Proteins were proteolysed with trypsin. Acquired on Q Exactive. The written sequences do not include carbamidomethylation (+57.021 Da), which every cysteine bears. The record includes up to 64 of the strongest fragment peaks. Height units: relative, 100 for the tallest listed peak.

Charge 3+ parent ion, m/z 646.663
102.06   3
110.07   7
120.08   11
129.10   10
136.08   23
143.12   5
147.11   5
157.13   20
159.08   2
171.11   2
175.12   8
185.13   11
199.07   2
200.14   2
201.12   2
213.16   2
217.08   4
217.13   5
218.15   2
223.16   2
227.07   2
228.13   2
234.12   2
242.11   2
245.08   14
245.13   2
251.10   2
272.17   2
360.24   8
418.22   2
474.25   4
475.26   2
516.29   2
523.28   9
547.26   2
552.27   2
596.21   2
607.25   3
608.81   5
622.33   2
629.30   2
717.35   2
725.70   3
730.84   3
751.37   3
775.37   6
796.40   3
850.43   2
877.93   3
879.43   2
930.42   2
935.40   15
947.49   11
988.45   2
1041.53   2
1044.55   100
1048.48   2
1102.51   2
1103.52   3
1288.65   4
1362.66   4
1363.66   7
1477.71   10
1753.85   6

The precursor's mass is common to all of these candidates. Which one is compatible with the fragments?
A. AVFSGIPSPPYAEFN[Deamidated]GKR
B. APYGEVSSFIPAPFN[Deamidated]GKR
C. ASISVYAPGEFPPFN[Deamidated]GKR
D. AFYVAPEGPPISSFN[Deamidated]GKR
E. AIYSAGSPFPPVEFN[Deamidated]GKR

Candidate E: AIYSAGSPFPPVEFN[Deamidated]GKR. Per candidate, the matched b and y ions number 7 for A, 4 for B, 5 for C, 5 for D and 12 for E.

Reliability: firm
Fragment matches: 175.12 = y1 | 360.24 = y3 | 475.26 = y4 | 622.33 = y5 | 751.37 = y6 | 850.43 = y7 | 947.49 = y8 | 474.25 = y8++ | 1044.55 = y9 | 1288.65 = y11 | 1753.85 = y16 | 185.13 = b2 | 157.13 = a2 | 159.08 = int. SA | 217.13 = int. PF-CO | 242.11 = int. GSP | 245.13 = int. PF | 251.10 = int. YS | 102.06 = imm E | 120.08 = imm F | 136.08 = imm Y